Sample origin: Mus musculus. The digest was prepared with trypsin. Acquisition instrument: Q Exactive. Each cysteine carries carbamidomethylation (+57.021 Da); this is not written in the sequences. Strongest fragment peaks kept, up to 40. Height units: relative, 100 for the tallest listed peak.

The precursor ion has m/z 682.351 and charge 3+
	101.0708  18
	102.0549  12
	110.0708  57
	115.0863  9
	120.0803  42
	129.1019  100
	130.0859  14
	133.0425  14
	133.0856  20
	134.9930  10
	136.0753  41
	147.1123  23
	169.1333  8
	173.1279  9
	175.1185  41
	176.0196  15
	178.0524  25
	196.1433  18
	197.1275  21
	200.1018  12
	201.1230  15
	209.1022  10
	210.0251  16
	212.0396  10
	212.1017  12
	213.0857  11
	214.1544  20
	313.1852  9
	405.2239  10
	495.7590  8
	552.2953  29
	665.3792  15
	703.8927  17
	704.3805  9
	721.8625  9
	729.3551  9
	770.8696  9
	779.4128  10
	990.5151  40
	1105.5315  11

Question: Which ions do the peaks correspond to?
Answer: 175.12 [y1] | 405.22 [y3] | 552.30 [y4] | 665.38 [y5] | 779.41 [y6] | 990.52 [y8] | 495.76 [y8++] | 1105.53 [y9] | 313.19 [b3] | 101.07 [a1] | 214.15 [a2] | 200.10 [int(AQ)] | 209.10 [int(HA)] | 212.10 [int(PN)] | 213.09 [int(DP)] | 110.07 [Imm-H] | 120.08 [Imm-F] | 136.08 [Imm-Y]

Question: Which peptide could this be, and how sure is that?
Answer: QLAQYHAKDPNNLFMVR
Estimated confidence: high

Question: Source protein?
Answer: 26S proteasome non-ATPase regulatory subunit 2 (Psmd2, Q8VDM4), residues 747 to 763.

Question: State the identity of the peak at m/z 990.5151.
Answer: m/z 990.5151 is labelled y8, which refers to the last 8 residues (PNNLFMVR), charge 1+.

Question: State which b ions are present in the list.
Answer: b3.

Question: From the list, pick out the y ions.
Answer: y1, y3, y4, y5, y6, y8 and y9.